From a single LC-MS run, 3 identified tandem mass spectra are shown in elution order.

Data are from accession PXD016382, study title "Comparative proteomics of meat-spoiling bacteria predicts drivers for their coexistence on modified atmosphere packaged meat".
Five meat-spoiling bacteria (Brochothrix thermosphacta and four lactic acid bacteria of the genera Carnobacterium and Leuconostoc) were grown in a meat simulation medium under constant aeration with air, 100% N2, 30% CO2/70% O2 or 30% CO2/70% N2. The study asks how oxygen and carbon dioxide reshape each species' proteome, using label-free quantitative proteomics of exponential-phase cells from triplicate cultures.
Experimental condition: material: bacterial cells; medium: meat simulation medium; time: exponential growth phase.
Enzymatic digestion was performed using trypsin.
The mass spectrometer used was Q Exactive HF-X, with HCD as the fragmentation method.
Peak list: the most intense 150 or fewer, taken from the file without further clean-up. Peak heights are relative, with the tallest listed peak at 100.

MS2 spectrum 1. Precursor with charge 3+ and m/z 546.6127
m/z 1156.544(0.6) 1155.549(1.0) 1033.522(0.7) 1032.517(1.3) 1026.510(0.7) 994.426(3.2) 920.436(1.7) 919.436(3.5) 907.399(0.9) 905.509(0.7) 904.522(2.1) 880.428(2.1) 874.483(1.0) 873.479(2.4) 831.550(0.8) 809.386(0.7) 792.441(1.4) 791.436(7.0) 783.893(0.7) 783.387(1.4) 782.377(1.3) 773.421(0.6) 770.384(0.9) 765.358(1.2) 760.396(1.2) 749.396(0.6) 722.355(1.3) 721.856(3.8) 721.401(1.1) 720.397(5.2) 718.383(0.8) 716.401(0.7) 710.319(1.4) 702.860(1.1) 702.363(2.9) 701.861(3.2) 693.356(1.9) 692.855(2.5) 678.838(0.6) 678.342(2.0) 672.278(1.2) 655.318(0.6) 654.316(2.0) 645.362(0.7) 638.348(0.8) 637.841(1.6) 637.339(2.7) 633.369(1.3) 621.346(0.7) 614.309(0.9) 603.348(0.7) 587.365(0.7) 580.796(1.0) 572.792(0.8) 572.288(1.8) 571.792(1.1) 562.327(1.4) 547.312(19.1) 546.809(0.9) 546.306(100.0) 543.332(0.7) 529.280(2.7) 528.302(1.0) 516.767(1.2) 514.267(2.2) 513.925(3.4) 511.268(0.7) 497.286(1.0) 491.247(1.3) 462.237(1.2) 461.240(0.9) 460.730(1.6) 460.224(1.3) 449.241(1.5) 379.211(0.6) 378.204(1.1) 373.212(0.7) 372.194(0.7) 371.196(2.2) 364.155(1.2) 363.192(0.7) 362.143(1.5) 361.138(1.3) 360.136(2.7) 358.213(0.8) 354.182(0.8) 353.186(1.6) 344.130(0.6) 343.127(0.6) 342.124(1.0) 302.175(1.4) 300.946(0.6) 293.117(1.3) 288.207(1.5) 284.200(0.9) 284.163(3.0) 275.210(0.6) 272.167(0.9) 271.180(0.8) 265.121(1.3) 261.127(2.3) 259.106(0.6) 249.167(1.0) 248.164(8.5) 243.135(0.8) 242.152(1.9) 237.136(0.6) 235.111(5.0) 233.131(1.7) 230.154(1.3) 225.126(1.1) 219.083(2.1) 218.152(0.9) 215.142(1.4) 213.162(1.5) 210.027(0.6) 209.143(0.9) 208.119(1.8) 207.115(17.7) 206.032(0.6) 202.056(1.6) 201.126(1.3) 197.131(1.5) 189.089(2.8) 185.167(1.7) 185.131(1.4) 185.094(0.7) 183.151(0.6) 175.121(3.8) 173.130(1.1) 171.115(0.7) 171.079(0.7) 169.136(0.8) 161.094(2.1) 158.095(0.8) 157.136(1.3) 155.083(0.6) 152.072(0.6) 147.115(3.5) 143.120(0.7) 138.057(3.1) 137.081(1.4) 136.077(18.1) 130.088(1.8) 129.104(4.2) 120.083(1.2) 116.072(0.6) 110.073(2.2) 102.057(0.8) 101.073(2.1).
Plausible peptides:
1. AYELQIHQYGADTK with an M+1 precursor (prob. 99%)
PTMs: none | Formula: C73H109N19O24 | Calculated monoisotopic mass: 1635.7893 Da | Source protein: Multifunctional fusion protein (murI, A0ABP2B836)
Matched peaks:
m/z 101.073: imm(Q)
m/z 102.057: imm(E)
m/z 110.073: imm(H)
m/z 116.072: y2-17^2+
m/z 129.104: y1-18
m/z 130.088: y1-17
m/z 136.077: imm(Y)
m/z 137.081: imm(Y) isotope
m/z 147.115: y1
m/z 207.115: a2
m/z 208.119: a2 isotope
m/z 230.154: y2-18
m/z 235.111: b2
m/z 248.164: y2
m/z 249.167: y2 isotope
m/z 353.186: internal ELQ-18
m/z 363.192: y3
m/z 364.155: b3
m/z 371.196: internal ELQ
m/z 379.211: internal QIH
m/z 460.224: y8^2+
m/z 460.730: y8^2+ isotope
m/z 491.247: y5
m/z 516.767: y9^2+
m/z 571.792: y10-18^2+
m/z 572.288: y10-17^2+
m/z 572.792: y10-17^2+ isotope
m/z 580.796: y10^2+
m/z 637.339: y11^2+
m/z 637.841: y11^2+ isotope
m/z 638.348: y11^2+ 2nd isotope
m/z 654.316: y6
m/z 655.318: y6 isotope
m/z 692.855: y12-18^2+
m/z 693.356: y12-18^2+ isotope
m/z 701.861: y12^2+
m/z 702.363: y12^2+ isotope
m/z 702.860: y12^2+ 2nd isotope
m/z 718.383: b6
m/z 765.358: y7-17
m/z 782.377: y7
m/z 783.387: y13^2+
m/z 783.893: y13^2+ isotope
m/z 919.436: y8
m/z 920.436: y8 isotope
m/z 1032.517: y9
m/z 1033.522: y9 isotope

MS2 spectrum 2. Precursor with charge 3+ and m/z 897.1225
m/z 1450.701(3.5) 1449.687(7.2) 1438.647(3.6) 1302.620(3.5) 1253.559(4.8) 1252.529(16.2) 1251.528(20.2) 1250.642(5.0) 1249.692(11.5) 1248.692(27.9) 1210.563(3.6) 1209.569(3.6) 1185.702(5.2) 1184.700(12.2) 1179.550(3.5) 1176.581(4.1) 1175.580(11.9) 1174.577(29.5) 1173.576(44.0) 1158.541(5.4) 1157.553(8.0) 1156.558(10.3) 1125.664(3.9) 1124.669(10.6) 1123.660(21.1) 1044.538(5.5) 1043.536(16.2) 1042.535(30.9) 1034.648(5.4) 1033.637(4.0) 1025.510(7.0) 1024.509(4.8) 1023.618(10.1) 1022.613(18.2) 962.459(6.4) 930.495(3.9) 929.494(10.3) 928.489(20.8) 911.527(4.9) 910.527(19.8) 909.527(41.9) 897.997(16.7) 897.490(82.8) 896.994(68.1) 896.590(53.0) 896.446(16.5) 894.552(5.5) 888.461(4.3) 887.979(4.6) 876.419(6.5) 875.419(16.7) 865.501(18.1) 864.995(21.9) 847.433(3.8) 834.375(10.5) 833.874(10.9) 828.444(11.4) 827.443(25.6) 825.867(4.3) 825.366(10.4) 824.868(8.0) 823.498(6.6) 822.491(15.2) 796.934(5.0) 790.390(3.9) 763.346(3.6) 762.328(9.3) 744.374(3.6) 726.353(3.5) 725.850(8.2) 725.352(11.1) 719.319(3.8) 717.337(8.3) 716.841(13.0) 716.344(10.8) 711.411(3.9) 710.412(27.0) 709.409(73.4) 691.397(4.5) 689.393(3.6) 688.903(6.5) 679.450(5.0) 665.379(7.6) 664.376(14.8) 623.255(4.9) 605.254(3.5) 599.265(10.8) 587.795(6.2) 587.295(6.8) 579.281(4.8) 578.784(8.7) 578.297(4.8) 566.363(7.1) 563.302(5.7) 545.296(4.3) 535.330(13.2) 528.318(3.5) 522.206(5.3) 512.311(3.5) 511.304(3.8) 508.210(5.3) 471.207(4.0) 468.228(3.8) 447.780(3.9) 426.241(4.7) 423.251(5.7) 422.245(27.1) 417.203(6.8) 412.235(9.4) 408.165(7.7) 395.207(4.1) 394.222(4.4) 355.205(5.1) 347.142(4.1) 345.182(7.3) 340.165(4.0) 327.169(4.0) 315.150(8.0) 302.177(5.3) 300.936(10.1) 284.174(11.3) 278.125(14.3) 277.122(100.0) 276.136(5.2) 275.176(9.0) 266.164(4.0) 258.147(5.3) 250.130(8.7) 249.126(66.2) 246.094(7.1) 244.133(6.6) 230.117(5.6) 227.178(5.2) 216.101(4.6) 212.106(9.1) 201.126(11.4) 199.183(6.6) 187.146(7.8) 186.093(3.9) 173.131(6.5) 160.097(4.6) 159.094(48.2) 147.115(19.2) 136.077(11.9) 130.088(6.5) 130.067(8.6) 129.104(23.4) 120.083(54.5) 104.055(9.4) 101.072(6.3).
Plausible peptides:
1. MPNQQYLSSSDWQTLSLPTVQHK with an M+1 precursor (prob. 98%)
PTMs: none | Formula: C118H182N32O38S | Calculated monoisotopic mass: 2687.3014 Da | Source protein: Adenine DNA glycosylase (mutY, A0AB35G185)
Matched peaks:
m/z 101.072: imm(Q)
m/z 104.055: imm(M)
m/z 129.104: y1-18
m/z 130.088: y1-17
m/z 136.077: imm(Y)
m/z 147.115: y1
m/z 159.094: imm(W)
m/z 160.097: imm(W) isotope
m/z 266.164: y2-18
m/z 284.174: y2
m/z 302.177: internal TLS
m/z 315.150: a3
m/z 340.165: internal PNQ
m/z 355.205: y6^2+
m/z 394.222: y3-18
m/z 395.207: y3-17
m/z 412.235: y3
m/z 426.241: internal PTVQ
m/z 468.228: internal PNQQ
m/z 471.207: b4
m/z 511.304: y4
m/z 512.311: y4 isotope
m/z 563.302: internal PTVQH
m/z 599.265: b5
m/z 691.397: y6-18
m/z 709.409: y6
m/z 710.412: y6 isotope
m/z 711.411: y6 2nd isotope
m/z 744.374: internal PNQQYL
m/z 762.328: b6
m/z 822.491: y7
m/z 823.498: y7 isotope
m/z 875.419: b7
m/z 876.419: b7 isotope
m/z 909.527: y8
m/z 910.527: y8 isotope
m/z 911.527: y8 2nd isotope
m/z 962.459: b8
m/z 1022.613: y9
m/z 1023.618: y9 isotope
m/z 1123.660: y10
m/z 1124.669: y10 isotope
m/z 1125.664: y10 2nd isotope
m/z 1251.528: b11
m/z 1252.529: b11 isotope

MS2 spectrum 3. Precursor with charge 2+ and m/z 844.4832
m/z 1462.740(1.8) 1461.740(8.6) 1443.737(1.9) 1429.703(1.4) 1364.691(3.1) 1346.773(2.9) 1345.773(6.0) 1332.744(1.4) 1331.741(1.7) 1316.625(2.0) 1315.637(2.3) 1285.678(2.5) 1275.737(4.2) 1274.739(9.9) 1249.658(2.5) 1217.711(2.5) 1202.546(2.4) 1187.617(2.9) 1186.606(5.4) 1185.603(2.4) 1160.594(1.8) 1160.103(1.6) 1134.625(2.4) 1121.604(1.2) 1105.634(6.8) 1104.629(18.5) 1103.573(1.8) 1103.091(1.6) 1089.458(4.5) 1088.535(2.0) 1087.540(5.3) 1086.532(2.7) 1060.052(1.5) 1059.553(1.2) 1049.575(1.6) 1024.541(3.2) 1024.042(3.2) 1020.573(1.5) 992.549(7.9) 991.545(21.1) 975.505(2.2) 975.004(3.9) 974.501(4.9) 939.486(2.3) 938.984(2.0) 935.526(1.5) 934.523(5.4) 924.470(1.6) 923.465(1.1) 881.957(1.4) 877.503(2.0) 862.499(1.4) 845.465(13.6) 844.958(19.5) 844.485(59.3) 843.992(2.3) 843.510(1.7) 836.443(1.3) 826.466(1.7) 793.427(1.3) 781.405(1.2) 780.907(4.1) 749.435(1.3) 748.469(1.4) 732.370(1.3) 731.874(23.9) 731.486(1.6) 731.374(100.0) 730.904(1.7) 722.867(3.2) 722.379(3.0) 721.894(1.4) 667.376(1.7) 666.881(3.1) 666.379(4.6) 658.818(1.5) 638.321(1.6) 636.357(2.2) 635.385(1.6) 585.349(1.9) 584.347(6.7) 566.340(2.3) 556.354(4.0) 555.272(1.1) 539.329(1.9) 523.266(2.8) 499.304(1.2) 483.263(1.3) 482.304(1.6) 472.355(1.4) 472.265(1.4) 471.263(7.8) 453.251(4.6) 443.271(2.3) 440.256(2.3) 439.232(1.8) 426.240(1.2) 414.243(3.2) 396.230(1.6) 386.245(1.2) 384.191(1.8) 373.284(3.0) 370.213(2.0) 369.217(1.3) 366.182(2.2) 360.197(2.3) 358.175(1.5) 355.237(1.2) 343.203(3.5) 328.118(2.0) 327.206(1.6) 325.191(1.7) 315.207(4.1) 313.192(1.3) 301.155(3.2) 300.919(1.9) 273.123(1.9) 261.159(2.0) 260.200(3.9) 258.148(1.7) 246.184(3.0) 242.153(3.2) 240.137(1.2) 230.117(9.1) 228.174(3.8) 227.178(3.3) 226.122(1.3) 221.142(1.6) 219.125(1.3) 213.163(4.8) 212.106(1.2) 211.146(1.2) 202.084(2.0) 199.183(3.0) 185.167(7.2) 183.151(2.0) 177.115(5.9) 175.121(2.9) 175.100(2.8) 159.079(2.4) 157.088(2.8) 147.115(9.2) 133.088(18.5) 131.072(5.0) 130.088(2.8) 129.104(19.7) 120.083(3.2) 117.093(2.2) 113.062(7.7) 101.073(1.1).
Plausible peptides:
1. TGAIAGIIGGGAILYGQR (prob. 99%)
PTMs: none | Formula: C75H126N22O22 | Calculated monoisotopic mass: 1686.9417 Da | Precursor error: +6.0 ppm
Matched peaks:
m/z 101.073: imm(Q)
m/z 159.079: b2
m/z 175.121: y1
m/z 212.106: b3-18
m/z 230.117: b3
m/z 242.153: internal GAI
m/z 313.192: internal GAIA
m/z 315.207: a4
m/z 325.191: b4-18
m/z 343.203: b4
m/z 355.237: internal IAGI
m/z 386.245: a5
m/z 396.230: b5-18
m/z 414.243: b5
m/z 443.271: a6
m/z 453.251: b6-18
m/z 471.263: b6
m/z 472.265: b6 isotope
m/z 523.266: y4
m/z 556.354: a7
m/z 566.340: b7-18
m/z 584.347: b7
m/z 585.349: b7 isotope
m/z 636.357: y5
m/z 749.435: y6
m/z 844.485: precursor^2+
m/z 877.503: y8
m/z 934.523: y9
m/z 935.526: y9 isotope
m/z 991.545: y10
m/z 992.549: y10 isotope
m/z 1104.629: y11
m/z 1105.634: y11 isotope
m/z 1217.711: y12
m/z 1274.739: y13
m/z 1275.737: y13 isotope
m/z 1345.773: y14
m/z 1346.773: y14 isotope